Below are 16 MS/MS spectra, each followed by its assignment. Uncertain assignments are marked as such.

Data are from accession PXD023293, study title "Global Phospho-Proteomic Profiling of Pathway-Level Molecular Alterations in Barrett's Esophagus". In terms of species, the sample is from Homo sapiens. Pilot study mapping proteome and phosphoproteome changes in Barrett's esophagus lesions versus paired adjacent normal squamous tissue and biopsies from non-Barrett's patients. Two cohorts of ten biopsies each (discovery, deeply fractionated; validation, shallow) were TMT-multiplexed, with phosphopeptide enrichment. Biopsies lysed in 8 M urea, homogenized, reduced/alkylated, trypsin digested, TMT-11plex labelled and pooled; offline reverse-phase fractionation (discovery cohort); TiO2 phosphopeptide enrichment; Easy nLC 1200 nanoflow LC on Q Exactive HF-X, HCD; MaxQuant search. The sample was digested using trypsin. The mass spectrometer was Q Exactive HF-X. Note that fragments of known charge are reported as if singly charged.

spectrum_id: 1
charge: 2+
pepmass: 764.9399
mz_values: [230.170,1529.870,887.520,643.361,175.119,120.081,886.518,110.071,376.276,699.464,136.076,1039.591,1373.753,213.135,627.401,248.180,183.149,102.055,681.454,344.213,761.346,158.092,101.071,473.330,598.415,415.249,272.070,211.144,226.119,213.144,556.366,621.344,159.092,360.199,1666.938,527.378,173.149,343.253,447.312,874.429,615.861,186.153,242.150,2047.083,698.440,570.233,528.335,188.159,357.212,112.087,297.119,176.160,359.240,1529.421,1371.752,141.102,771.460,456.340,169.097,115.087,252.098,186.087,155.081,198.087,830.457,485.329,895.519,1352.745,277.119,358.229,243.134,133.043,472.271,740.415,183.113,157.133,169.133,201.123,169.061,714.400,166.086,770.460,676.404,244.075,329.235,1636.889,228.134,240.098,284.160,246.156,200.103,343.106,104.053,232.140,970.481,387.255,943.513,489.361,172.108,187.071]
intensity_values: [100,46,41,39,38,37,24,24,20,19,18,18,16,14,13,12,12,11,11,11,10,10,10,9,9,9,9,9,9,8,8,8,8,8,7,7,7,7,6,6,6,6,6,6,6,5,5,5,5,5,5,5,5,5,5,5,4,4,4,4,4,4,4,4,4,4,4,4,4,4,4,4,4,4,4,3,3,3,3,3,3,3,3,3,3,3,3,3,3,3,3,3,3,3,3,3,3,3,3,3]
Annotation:
m/z 230.170: tag ion
m/z 643.361: b4
m/z 175.119: y1
m/z 886.518: y8
m/z 344.213: b1
m/z 158.092: y1-NH3
m/z 415.249: b2
m/z 528.335: b3
m/z 112.087: R-NH3 immonium
m/z 359.240: y3
m/z 771.460: y7-H2O
m/z 740.415: b5
m/z 246.156: y2
m/z 104.053: M immonium
m/z 387.255: a2
Best match: [+229.1629]-NALDPMSVLLAR
Reliability: 0.99
Calculated mass: 1527.8646 Da
Stretches of unproven order: M6-L9

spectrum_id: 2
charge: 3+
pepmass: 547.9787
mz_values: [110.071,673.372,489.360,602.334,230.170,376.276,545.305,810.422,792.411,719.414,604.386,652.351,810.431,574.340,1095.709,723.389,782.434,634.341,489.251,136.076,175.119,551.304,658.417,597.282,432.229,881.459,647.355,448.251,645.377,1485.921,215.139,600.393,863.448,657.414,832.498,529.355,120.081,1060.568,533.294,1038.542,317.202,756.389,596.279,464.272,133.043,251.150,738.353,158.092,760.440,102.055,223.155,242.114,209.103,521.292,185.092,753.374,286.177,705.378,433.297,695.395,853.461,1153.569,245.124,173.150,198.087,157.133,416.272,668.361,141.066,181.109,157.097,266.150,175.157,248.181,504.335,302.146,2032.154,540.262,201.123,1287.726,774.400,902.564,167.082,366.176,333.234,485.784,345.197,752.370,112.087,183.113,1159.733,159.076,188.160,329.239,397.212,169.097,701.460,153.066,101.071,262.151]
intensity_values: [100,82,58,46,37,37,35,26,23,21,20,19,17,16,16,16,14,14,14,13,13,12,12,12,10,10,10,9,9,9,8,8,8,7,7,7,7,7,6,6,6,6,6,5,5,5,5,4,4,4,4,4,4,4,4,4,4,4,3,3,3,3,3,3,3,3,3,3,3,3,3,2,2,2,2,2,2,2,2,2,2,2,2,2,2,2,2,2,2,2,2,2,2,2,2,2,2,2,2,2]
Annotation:
m/z 110.071: H immonium
m/z 489.360: y2
m/z 230.170: tag ion
m/z 376.276: y1
m/z 604.386: y3
m/z 1038.542: b8
m/z 317.202: a1
m/z 1153.569: b9
m/z 416.272: a2
m/z 668.361: b4
m/z 345.197: b1
Best match: [+229.1629]-DVSHSSPVDLK[+229.1629]
Reliability: 0.90
Calculated mass: 1640.9139 Da
Stretches of unproven order: V2-H4, S5-V8

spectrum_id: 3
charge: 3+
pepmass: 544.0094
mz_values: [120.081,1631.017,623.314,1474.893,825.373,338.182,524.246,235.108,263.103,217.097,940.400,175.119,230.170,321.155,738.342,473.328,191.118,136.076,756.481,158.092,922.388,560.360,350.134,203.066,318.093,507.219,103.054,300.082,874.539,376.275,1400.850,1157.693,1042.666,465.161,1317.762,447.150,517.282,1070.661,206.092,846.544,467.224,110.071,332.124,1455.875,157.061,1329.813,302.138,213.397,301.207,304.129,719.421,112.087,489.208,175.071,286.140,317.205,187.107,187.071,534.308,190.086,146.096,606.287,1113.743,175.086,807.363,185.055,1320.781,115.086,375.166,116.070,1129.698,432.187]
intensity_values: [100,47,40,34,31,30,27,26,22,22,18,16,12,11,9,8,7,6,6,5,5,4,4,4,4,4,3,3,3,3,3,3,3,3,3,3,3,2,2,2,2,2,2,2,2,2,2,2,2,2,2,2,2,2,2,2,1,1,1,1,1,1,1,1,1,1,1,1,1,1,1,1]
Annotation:
m/z 230.170: tag ion
m/z 473.328: y2
m/z 756.481: y5
m/z 560.360: y3
m/z 874.539: b4
m/z 376.275: y1
m/z 1157.693: b7
m/z 1042.666: a6
m/z 517.282: b3
m/z 1070.661: b6
m/z 846.544: a4
m/z 1329.813: y8
m/z 301.207: b1
m/z 1113.743: y6
m/z 1129.698: a7
Best match: [+229.1629]-ASEK[+229.1629]PVSPK[+229.1629]
Reliability: 0.90
Calculated mass: 1629.0070 Da
Stretches of unproven order: S2-E3, P5-V6

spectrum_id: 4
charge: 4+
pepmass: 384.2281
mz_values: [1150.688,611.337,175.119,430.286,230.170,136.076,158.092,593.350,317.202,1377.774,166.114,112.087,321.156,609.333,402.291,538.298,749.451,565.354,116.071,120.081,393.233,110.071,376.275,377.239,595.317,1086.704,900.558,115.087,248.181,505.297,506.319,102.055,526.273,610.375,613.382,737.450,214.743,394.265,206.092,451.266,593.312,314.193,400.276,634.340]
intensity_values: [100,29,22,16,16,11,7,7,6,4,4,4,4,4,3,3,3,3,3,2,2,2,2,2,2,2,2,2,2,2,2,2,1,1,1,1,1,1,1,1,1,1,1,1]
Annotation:
m/z 175.119: y1
m/z 230.170: tag ion
m/z 158.092: y1-NH3
m/z 166.114: y2++
m/z 112.087: R-NH3 immonium
m/z 120.081: F immonium
m/z 377.239: b1
m/z 900.558: y5
m/z 505.297: b2
m/z 102.055: E immonium
m/z 526.273: y4-NH3
m/z 314.193: y2-NH3
m/z 634.340: b3
Best match: [+229.1629]-FQEK[+229.1629]PDRR
Reliability: 0.99
Calculated mass: 1532.8829 Da
Stretches of unproven order: K4-D6

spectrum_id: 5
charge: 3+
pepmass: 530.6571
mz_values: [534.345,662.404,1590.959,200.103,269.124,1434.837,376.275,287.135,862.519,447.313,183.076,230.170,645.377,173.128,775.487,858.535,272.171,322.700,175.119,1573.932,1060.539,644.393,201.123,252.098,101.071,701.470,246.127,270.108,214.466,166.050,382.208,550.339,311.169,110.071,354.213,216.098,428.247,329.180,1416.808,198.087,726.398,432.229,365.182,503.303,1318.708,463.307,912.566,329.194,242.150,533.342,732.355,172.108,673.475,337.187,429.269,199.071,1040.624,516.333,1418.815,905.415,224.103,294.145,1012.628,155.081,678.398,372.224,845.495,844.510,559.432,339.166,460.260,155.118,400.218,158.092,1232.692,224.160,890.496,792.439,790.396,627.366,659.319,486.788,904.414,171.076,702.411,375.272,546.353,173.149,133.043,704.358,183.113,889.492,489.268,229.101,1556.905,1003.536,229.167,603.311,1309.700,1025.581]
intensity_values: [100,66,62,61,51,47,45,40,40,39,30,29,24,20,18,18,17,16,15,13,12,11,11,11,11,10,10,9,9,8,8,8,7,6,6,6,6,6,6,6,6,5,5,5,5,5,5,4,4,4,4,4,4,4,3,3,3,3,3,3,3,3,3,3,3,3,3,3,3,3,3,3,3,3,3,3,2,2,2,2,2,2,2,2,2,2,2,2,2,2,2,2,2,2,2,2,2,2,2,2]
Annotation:
m/z 376.275: y1
m/z 230.170: tag ion
m/z 101.071: Q immonium
m/z 701.470: b2
m/z 550.339: y3
m/z 463.307: y2
m/z 912.566: b4
m/z 673.475: a2
m/z 1040.624: b5
m/z 1012.628: a5
m/z 678.398: y4
m/z 559.432: a1
m/z 792.439: y5
m/z 889.492: y6
m/z 1003.536: y7
Best match: [+229.1629]-K[+229.1629]NPNQSSK[+229.1629]
Reliability: 0.90
Calculated mass: 1588.9505 Da
Stretches of unproven order: none

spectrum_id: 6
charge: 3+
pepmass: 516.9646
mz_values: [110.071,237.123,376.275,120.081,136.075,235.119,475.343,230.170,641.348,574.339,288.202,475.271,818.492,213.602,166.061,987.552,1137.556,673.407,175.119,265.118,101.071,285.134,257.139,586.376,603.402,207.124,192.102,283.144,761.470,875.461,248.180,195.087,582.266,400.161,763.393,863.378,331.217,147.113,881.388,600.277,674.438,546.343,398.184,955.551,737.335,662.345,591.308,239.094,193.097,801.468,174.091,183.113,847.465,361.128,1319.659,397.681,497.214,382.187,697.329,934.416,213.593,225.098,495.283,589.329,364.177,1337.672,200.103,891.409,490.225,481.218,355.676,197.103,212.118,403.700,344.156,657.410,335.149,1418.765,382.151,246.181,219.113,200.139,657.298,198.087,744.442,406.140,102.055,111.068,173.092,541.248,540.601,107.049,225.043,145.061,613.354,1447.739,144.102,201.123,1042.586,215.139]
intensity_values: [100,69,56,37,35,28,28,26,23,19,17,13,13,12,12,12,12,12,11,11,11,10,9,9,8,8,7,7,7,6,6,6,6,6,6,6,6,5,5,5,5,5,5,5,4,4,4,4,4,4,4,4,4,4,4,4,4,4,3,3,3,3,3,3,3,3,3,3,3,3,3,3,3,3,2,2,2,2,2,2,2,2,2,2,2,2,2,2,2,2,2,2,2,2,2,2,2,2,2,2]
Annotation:
m/z 230.170: tag ion
m/z 574.339: b4
m/z 288.202: y2
m/z 475.271: b3
m/z 673.407: b5
m/z 175.119: y1
m/z 763.393: y7
m/z 331.217: b1
m/z 546.343: a4
m/z 662.345: y6
m/z 591.308: y5
Best match: [+229.1629]-TGSVVLTASTDLR
Reliability: 0.90
Calculated mass: 1547.8722 Da
Stretches of unproven order: G2-S3, S9-D11

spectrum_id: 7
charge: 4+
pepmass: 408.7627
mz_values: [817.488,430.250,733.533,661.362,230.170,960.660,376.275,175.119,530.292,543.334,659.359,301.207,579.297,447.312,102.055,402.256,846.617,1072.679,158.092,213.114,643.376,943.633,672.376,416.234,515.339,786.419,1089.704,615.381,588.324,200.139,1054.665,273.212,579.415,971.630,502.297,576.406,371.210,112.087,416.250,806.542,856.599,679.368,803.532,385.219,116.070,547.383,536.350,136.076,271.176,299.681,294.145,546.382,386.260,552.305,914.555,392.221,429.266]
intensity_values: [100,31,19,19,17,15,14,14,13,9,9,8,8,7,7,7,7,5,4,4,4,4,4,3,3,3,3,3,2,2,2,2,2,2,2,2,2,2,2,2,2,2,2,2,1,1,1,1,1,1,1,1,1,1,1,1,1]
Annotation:
m/z 430.250: b2
m/z 733.533: y2
m/z 230.170: tag ion
m/z 960.660: y4
m/z 376.275: y1
m/z 543.334: b3
m/z 301.207: b1
m/z 102.055: E immonium
m/z 402.256: a2
m/z 846.617: y3
m/z 1072.679: y5-NH3
m/z 943.633: y4-NH3
m/z 672.376: b4
m/z 515.339: a3
m/z 786.419: b5
m/z 1089.704: y5
m/z 273.212: a1
m/z 536.350: y5-H2O++
Best match: [+229.1629]-AEIENIK[+229.1629]K[+229.1629]
Reliability: 0.99
Calculated mass: 1631.0226 Da
Stretches of unproven order: none

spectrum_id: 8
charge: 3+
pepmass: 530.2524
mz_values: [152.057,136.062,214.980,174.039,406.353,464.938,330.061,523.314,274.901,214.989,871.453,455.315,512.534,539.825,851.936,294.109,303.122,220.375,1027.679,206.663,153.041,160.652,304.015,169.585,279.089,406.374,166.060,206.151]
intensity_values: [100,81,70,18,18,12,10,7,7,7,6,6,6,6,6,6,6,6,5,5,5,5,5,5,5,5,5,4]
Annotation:
m/z 523.314: y2
Best match: [+42.0106]-M[+15.9949]DK[+229.1629]DC[+57.0215]EM[+15.9949]K[+229.1629]
Reliability: 0.60

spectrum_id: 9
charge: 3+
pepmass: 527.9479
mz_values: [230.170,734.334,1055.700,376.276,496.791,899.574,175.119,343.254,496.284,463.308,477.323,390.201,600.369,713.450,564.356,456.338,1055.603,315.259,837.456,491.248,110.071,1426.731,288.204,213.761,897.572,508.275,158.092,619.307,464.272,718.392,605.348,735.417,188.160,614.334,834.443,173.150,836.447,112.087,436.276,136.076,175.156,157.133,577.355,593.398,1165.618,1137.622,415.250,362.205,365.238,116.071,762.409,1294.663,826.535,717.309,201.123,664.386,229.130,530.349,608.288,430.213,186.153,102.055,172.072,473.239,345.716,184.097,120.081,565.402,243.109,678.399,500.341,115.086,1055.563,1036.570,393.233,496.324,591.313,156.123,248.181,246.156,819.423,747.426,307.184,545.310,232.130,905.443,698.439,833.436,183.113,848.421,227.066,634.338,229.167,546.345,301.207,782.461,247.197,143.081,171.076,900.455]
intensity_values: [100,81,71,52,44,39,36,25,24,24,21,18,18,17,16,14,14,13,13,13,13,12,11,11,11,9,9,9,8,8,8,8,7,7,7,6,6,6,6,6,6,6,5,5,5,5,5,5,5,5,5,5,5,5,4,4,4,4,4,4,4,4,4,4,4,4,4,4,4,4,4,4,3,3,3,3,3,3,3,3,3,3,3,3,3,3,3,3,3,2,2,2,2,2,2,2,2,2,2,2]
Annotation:
m/z 230.170: tag ion
m/z 734.334: b4
m/z 376.276: y1
m/z 477.323: y2
m/z 390.201: b1
m/z 564.356: y3
m/z 491.248: b2
m/z 619.307: b3
m/z 718.392: y5-NH3
m/z 735.417: y5
m/z 362.205: a1
m/z 717.309: b4-NH3
m/z 473.239: b2-H2O
m/z 678.399: y4
m/z 591.313: a3
m/z 546.345: y3-H2O
Best match: [+229.1629]-C[+57.0215]TQDLGNSTK[+229.1629]
Reliability: 0.99
Calculated mass: 1580.8234 Da
Stretches of unproven order: none

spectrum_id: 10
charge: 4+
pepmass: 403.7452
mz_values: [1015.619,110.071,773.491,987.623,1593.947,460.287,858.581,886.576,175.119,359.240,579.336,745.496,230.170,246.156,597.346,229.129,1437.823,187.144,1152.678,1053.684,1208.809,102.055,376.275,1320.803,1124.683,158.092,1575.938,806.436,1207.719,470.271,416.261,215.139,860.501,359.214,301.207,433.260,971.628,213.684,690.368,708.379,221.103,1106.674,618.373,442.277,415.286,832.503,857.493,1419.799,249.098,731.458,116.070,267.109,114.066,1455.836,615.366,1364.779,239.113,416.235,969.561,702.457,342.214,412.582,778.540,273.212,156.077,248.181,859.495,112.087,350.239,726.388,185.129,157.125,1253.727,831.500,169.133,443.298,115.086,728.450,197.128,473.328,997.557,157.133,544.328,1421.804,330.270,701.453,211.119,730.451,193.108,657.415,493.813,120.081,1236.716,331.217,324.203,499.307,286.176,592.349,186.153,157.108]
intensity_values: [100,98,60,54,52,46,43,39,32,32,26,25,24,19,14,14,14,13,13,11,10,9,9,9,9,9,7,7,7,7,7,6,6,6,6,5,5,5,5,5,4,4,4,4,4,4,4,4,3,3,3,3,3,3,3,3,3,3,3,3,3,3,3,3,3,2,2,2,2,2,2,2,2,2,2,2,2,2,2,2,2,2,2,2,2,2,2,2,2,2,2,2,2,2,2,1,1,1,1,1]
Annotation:
m/z 1015.619: b5
m/z 110.071: H immonium
m/z 773.491: b3
m/z 987.623: a5
m/z 460.287: y4
m/z 858.581: a4
m/z 886.576: b4
m/z 175.119: y1
m/z 359.240: y3
m/z 579.336: y5-H2O
m/z 745.496: a3
m/z 230.170: tag ion
m/z 246.156: y2
m/z 597.346: y5
m/z 229.129: y2-NH3
m/z 187.144: internal TL-CO
m/z 1152.678: b6
m/z 102.055: E immonium
m/z 1124.683: a6
m/z 158.092: y1-NH3
m/z 215.139: internal TL
m/z 359.214: b1
m/z 708.379: y6-H2O
m/z 221.103: internal HT-H2O
m/z 442.277: y4-H2O
m/z 415.286: internal GK[+229.1629]
m/z 249.098: internal EH-H2O
m/z 267.109: internal EH
m/z 239.113: internal HT
m/z 416.235: b2
m/z 342.214: y3-NH3
m/z 112.087: R-NH3 immonium
m/z 726.388: y6
m/z 185.129: internal LA
m/z 1253.727: b7
m/z 197.128: internal TL-H2O
m/z 157.133: internal LA-CO
m/z 211.119: internal HT-CO
m/z 657.415: internal GK[+229.1629]LE
m/z 331.217: a1
m/z 499.307: b5-H2O++
m/z 286.176: internal TLA
m/z 157.108: y1-H2O
Best match: [+229.1629]-EGK[+229.1629]LEHTLAR
Reliability: 0.99
Calculated mass: 1610.9510 Da
Stretches of unproven order: none

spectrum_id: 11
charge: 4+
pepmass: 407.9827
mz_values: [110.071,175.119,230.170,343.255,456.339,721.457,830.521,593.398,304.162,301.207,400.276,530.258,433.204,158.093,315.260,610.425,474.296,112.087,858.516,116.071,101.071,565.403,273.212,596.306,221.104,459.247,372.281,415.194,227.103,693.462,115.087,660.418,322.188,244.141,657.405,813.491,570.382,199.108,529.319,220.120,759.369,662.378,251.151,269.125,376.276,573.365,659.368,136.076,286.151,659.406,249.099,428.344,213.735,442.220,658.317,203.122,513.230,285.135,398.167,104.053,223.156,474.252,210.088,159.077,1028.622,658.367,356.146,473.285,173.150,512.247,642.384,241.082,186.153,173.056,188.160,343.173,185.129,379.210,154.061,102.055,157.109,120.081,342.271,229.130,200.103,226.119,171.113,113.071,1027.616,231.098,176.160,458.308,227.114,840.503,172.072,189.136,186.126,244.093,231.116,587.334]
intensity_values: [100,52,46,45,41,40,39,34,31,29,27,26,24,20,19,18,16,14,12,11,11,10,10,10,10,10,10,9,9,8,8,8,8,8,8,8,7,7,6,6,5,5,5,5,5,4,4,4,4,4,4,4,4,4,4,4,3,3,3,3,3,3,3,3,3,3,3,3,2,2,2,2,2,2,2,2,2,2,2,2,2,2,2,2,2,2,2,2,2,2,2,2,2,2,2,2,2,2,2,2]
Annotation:
m/z 110.071: H immonium
m/z 175.119: y1
m/z 230.170: tag ion
m/z 343.255: b1
m/z 456.339: b2
m/z 721.457: b4
m/z 830.521: a5
m/z 593.398: b3
m/z 304.162: y2
m/z 530.258: y4
m/z 433.204: y3
m/z 158.093: y1-NH3
m/z 315.260: a1
m/z 112.087: R-NH3 immonium
m/z 858.516: b5
m/z 101.071: Q immonium
m/z 565.403: a3
m/z 415.194: y3-H2O
m/z 227.103: internal PE
m/z 693.462: a4
m/z 199.108: internal PE-CO
m/z 251.151: internal LH
m/z 286.151: y2-H2O
m/z 428.344: a2
m/z 658.317: y6
m/z 513.230: y4-NH3
m/z 223.156: internal LH-CO
m/z 1028.622: b7
m/z 356.146: internal PEE
m/z 512.247: y4-H2O
m/z 379.210: internal LHQ
m/z 102.055: E immonium
m/z 157.109: y1-H2O
m/z 226.119: internal GAP
m/z 171.113: internal LG
m/z 840.503: b5-H2O
Best match: [+229.1629]-ILHQHLGAPEER
Reliability: 0.99
Calculated mass: 1627.8997 Da
Stretches of unproven order: none

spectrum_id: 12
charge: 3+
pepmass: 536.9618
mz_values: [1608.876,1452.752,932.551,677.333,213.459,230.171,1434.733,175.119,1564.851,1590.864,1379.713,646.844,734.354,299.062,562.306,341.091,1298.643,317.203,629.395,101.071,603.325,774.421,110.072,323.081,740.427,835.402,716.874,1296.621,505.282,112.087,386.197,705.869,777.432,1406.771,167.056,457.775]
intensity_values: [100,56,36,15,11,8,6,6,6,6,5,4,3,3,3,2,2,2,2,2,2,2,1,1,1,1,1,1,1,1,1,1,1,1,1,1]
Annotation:
m/z 1608.876: p
m/z 932.551: y6
m/z 677.333: b5
m/z 230.171: tag ion
m/z 175.119: y1
m/z 646.844: y10++
m/z 734.354: b6
m/z 562.306: b4
m/z 317.203: b1
m/z 629.395: y3-NH3
m/z 101.071: Q immonium
m/z 603.325: y9++
m/z 835.402: b7
m/z 505.282: b3
m/z 112.087: R-NH3 immonium
m/z 457.775: y6-H2O++
Best match: [+229.1629]-SSTGDGTQNK[+229.1629]R
Reliability: 0.99
Calculated mass: 1607.8633 Da
Stretches of unproven order: Q8-K10

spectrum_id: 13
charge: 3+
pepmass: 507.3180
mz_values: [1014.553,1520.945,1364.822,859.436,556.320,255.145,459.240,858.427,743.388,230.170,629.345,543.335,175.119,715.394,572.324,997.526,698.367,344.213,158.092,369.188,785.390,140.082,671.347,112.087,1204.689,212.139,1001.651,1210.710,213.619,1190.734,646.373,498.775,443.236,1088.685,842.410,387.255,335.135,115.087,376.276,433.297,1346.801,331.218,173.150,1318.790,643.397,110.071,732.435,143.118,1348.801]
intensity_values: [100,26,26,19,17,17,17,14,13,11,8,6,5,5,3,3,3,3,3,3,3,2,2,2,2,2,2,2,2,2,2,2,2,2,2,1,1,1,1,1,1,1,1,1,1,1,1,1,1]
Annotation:
m/z 230.170: tag ion
m/z 1001.651: y5
m/z 1088.685: y6
m/z 376.276: y1
m/z 433.297: y2
m/z 331.218: b1
Best match: [+229.1629]-TTSPNK[+229.1629]GK[+229.1629]
Reliability: 0.90
Calculated mass: 1518.9338 Da
Stretches of unproven order: P4-K6

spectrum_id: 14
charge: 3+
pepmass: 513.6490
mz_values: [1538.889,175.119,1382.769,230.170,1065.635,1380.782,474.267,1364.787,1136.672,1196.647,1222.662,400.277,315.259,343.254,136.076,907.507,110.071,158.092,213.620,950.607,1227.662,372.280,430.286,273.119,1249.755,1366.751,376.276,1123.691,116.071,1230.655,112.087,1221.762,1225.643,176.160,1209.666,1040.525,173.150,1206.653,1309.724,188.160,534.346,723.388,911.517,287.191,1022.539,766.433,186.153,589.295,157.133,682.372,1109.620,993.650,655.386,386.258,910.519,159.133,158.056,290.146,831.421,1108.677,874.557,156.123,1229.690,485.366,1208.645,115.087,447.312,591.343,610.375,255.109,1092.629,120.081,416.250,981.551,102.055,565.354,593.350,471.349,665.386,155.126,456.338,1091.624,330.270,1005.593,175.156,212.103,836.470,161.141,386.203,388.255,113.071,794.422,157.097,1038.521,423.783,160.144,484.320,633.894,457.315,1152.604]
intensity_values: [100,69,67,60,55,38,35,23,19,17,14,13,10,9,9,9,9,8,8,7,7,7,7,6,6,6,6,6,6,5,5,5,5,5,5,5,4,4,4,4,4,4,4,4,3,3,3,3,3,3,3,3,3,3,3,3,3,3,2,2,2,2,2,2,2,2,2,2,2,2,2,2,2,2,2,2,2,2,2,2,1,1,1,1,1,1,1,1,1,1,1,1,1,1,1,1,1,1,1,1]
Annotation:
m/z 230.170: tag ion
m/z 430.286: y2-NH3
m/z 376.276: y1
m/z 1123.691: y6
m/z 534.346: y3
m/z 766.433: y5
m/z 874.557: b3
m/z 447.312: y2
m/z 1092.629: b5
m/z 416.250: b1
m/z 665.386: y4
m/z 1005.593: b4
m/z 388.255: a1
Best match: [+229.1629]-WK[+229.1629]TMSAK[+229.1629]
Reliability: 0.90
Calculated mass: 1537.9259 Da
Stretches of unproven order: none

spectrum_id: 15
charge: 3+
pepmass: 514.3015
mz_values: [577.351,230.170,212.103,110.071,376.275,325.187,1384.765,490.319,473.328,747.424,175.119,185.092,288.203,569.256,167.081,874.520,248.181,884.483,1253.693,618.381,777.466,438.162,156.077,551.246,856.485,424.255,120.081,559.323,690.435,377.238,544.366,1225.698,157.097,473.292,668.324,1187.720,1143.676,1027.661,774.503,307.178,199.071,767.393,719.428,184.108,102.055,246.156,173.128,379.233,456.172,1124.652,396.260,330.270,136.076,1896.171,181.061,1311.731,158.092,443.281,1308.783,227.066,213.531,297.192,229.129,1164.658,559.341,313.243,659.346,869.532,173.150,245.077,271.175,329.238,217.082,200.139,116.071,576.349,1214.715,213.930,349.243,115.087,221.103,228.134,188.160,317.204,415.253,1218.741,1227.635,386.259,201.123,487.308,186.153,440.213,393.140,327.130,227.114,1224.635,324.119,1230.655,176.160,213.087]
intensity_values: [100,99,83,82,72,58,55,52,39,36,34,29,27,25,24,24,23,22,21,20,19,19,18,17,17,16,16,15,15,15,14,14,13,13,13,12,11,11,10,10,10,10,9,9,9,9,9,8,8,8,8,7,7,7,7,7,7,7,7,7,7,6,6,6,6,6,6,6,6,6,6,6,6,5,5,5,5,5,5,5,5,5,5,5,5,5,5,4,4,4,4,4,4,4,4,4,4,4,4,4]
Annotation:
m/z 230.170: tag ion
m/z 175.119: y1
m/z 288.203: y2
m/z 1253.693: b6
m/z 120.081: F immonium
m/z 377.238: b1
m/z 1225.698: a6
m/z 774.503: y4
m/z 767.393: b4
m/z 102.055: E immonium
m/z 1124.652: b5
m/z 158.092: y1-NH3
m/z 1164.658: y7
m/z 271.175: y2-NH3
m/z 349.243: a1
Best match: [+229.1629]-FFQDK[+229.1629]ELR
Reliability: 0.90
Calculated mass: 1539.8815 Da
Stretches of unproven order: F2-D4

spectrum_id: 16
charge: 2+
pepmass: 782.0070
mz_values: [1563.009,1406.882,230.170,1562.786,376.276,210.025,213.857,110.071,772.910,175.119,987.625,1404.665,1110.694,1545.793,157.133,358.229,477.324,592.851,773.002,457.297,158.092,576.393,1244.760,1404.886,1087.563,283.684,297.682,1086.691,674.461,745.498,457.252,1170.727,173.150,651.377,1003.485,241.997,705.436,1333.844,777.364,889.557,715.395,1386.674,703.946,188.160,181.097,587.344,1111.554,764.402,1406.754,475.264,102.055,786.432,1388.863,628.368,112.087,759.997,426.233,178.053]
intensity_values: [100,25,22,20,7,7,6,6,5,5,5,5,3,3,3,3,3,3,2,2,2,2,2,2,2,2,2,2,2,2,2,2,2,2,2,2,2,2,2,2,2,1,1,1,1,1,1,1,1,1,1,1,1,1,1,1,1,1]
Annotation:
m/z 1563.009: p
m/z 230.170: tag ion
m/z 376.276: y1
m/z 987.625: b5
m/z 477.324: y2
m/z 773.002: p-H2O++
m/z 576.393: y3
m/z 1086.691: b6
m/z 674.461: b2
m/z 745.498: b3
m/z 705.436: y4
m/z 889.557: y6
m/z 102.055: E immonium
Best match: [+229.1629]-SK[+229.1629]ALEVTK[+229.1629]
Reliability: 0.90
Calculated mass: 1562.0012 Da
Stretches of unproven order: S1-K2